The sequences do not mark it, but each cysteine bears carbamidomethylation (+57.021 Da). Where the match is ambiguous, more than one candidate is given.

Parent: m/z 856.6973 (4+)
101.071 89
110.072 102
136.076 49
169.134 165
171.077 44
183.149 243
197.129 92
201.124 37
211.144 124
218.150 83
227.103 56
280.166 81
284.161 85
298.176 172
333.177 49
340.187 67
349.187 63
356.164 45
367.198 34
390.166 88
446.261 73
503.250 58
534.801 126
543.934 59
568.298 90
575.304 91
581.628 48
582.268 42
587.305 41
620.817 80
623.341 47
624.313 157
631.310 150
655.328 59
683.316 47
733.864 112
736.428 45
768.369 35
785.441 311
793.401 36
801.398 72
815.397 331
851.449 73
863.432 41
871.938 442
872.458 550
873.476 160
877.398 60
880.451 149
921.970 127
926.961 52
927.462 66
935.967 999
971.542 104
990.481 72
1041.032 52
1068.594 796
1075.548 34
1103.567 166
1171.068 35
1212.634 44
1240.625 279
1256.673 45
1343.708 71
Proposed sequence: (ac)-MLSAHTGHLLHPEYLQPLSSTPVSPIELDAK
ID confidence: 99%
Precursor error: +1.7 ppm
Bonds covered: 19 of 30
Species: Homo sapiens
Observed mass: 3422.760 Da
Residues the ladder does not order: M1-H5, G7-H8, P12-E13, P17-L18, S20-T21, V23-S24, P25-I26, A30-K31
Fragment assignments: Imm-Q = 101.07; Imm-H = 110.07; Imm-Y = 136.08; int. PV-CO = 169.13; int. PL-CO = 183.15; int. PV = 197.13; y(2)-NH3 = 201.12; int. PL = 211.14; y(2) = 218.15; int. PE = 227.10; int. PLS-H2O = 280.17; int. PVS = 284.16; int. PLS = 298.18; y(3) = 333.18; int. PIE = 340.19; b(3)-H2O = 356.16; int. PEY = 390.17; y(4) = 446.26; int. PEYL = 503.25; y(10) 2+ = 534.80; b(14) 3+ = 543.93; int. PIELD = 568.30; y(5) = 575.30; b(15) 3+ = 581.63; b(5) = 582.27; b(11) 2+ = 620.82; int. PVSPIE = 623.34; b(16) 3+ = 624.31; int. PEYLQ = 631.31; a(6) = 655.33; b(6) = 683.32; b(13) 2+ = 733.86; y(7) = 785.44; b(14) 2+ = 815.40; b(15) 2+ = 871.94; b(8) = 877.40; b(24) 3+ = 880.45; b(16)-H2O 2+ = 926.96; b(16)-NH3 2+ = 927.46; b(16) 2+ = 935.97; y(9) = 971.54; b(9) = 990.48; b(18) 2+ = 1041.03; y(10) = 1068.59; b(19)-H2O 2+ = 1075.55; b(10) = 1103.57; a(11) = 1212.63; b(11) = 1240.63; y(12) = 1256.67; y(13) = 1343.71

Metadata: Sampled organism(s): Homo sapiens. Experimental condition: strain: HEK293; material: cells; extract: total proteome; method: SILAC labelling; fraction: 11. The sample was digested using trypsin. The method of fragmentation was HCD.